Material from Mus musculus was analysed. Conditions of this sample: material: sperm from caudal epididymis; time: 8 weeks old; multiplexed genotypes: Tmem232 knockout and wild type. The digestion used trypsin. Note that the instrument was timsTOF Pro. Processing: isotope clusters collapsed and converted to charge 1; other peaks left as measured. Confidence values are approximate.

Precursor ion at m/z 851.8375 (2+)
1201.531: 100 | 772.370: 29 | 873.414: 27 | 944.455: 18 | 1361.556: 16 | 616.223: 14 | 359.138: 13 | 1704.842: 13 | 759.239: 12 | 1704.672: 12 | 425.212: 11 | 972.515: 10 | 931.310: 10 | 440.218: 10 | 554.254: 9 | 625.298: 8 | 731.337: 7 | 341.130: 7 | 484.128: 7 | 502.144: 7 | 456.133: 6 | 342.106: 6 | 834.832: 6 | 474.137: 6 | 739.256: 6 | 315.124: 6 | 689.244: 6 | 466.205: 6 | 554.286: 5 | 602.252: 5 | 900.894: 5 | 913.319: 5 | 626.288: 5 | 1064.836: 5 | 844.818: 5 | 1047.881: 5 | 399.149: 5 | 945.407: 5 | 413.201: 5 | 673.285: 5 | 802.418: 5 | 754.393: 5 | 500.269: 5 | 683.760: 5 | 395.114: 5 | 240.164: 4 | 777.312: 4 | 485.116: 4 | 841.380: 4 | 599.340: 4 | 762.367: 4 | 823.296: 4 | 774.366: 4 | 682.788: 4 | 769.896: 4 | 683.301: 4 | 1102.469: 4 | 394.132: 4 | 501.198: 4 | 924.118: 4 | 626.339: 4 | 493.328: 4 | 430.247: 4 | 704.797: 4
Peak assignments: 425.212 -> y3+ +YSR | 554.254 -> y4+ +E | 625.298 -> y5+ +A | 772.370 -> y6+ +F | 873.414 -> y7+ +T | 944.455 -> y8+ +A | 1201.531 -> y10+ +PC(cam) | 1361.556 -> y11+ +C(cam) | 342.106 -> b3+ +C(pyrocam)PT | 502.144 -> b4+ +C(cam) | 759.239 -> b6+ +PC(cam) | 931.310 -> b8+ +AT | 484.128 -> b4-H2O+ | 341.130 -> internal-PTC(cam)-H2O | 359.138 -> internal-PTC(cam) | 616.223 -> internal-PTC(cam)PC(cam)
Ranked matches:
* C(pyrocam)PTC(cam)PC(cam)ATFAEYSR [likely]
Measured neutral mass: 1701.660 Da